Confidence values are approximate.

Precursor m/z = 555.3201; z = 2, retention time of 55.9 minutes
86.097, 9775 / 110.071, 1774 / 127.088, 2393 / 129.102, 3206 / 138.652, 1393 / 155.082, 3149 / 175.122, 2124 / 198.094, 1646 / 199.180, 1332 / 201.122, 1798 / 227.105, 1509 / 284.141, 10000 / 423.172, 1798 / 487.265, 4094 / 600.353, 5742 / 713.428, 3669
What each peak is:
m/z 175.122: y1 +R
m/z 487.265: y5
m/z 600.353: y6 +I
m/z 713.428: y7 +L
m/z 155.082: b2 +GP
m/z 127.088: a2
m/z 227.105: int(PE)
m/z 86.097: immonium L/I
Peptide matches:
1) GPEILIGTPGR, probability 99%
Modifications: none
Error: +1.4 ppm
Share of listed intensity explained: 59%
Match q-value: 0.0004
Residues whose order the peaks leave open: G1-P2, E3-I4, G7-G10

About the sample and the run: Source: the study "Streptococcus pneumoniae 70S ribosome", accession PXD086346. Sample: Streptococcus pneumoniae TIGR4. The sample: strain: TIGR4; material: purified 70S ribosome; extract: in-gel trypsin digest, three gel slices. The digesting enzyme was trypsin. Which instrument? Q Exactive HF.